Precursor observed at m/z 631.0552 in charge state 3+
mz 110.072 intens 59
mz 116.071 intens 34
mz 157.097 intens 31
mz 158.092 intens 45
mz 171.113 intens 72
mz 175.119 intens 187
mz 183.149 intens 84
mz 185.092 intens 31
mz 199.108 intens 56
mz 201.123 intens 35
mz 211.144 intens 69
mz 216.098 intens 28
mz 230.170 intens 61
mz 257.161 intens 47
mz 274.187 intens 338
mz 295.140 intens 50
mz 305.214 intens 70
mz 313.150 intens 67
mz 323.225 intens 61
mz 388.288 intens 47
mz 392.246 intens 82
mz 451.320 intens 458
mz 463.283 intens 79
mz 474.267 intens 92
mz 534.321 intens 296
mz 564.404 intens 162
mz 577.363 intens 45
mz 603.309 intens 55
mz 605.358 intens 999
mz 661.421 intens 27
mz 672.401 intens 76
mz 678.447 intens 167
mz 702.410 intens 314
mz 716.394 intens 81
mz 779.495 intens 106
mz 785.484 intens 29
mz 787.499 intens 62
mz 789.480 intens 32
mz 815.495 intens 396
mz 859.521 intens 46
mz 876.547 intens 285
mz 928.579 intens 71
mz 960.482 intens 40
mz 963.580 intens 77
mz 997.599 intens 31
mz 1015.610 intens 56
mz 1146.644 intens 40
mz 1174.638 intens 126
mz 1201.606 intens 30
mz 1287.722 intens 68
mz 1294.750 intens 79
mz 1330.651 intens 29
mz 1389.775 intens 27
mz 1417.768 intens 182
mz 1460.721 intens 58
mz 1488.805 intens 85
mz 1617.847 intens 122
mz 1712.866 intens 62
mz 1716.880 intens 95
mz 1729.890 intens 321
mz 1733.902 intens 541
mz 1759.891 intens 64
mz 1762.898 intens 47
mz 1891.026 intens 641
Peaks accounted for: 451.320 y1 +K(+304.21), 564.404 y2 +L, 678.447 y3 +N, 779.495 y4 +T, 876.547 y5 +P, 963.580 y6 +S, 392.246 b1 +(+304.21)-S, 463.283 b2 +A, 534.321 b3 +A, 605.358 b4 +A, 702.410 b5 +P, 815.495 b6 +L, 928.579 b7 +L, 1015.610 b8 +S, 661.421 y3-NH3, 859.521 y5-NH3, 997.599 b8-H2O, 577.363 a4, 787.499 a6, 157.097 internal SP-CO, 171.113 internal PT-CO, 183.149 internal PL-CO, 185.092 internal SP, 199.108 internal PT, 201.123 internal LS, 211.144 internal PL, 216.098 internal TN, 295.140 internal PTN-H2O, 313.150 internal PTN, 305.214 tag ion
First choice: (+304.21)-SAAAPLLSPTNLK(+304.21)
Est. probability: 99%
Modified residues: a TMTpro tag on the N-terminus and a TMTpro tag on K13 | Formula: C73[13C]14H149N17[15N]4O24 | Calculated mass: 1890.1435 Da | Mass error: +0.1 ppm | Matched intensity: 53% | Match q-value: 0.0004 | Protein match: Muscular LMNA-interacting protein isoform X1 (MLIP, A0A9F3QTV9) | Protein positions: 192-204 | Taxon: Python bivittatus | Neutral mass: 1890.144 Da | Residues the ladder does not order: none

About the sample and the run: Species sampled: Python bivittatus. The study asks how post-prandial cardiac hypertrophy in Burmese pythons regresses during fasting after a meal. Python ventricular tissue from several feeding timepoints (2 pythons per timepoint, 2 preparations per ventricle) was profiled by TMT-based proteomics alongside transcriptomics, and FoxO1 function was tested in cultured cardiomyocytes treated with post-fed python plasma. Conditions of this sample: material: heart ventricle tissue; mixed: pooled feeding timepoints (TMT multiplex). Proteins were subjected to digestion with trypsin. Which instrument? Q Exactive HF-X. The peak lists were processed by MaxQuant, which moves fragments of known charge to their 1+ m/z.